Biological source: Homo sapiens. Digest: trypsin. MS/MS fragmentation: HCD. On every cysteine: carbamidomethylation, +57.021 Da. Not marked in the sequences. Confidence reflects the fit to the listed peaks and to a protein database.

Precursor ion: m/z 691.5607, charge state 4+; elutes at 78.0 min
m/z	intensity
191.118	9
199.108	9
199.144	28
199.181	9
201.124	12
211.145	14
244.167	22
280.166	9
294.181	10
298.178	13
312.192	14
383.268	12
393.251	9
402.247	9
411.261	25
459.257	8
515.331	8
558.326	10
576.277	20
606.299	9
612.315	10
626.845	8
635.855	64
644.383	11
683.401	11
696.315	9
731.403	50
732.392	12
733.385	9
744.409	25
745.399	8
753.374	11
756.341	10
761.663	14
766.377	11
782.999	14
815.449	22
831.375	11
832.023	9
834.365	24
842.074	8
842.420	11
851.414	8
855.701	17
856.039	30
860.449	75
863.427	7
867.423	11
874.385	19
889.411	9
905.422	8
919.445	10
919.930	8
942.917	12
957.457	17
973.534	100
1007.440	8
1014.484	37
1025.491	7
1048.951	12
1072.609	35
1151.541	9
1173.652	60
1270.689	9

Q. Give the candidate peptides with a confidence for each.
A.
1. VVAFWM[Oxidation]EHSHDQEHGGFFTCLGR | 99%

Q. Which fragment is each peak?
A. 199.144: b2, 576.277: y10^2, 606.299: y5, 696.315: y12-17^2, 753.374: y6, 782.999: y19^3, 832.023: y20^3, 855.701: y21^3, 856.039: y21^3 isotope, 874.385: y15^2, 942.917: y16^2, 957.457: y8, 1007.440: y17^2, 1014.484: y9, 1151.541: y10
Further peaks fit a co-eluting peptide: LPTVLESELVQR, 2+, precursor 692.40. Ions: 211.145: b2, 312.192: b3, 402.247: y3, 411.261: b4, 515.331: y4, 731.403: y6, 860.449: y7, 973.534: y8, 1072.609: y9, 1173.652: y10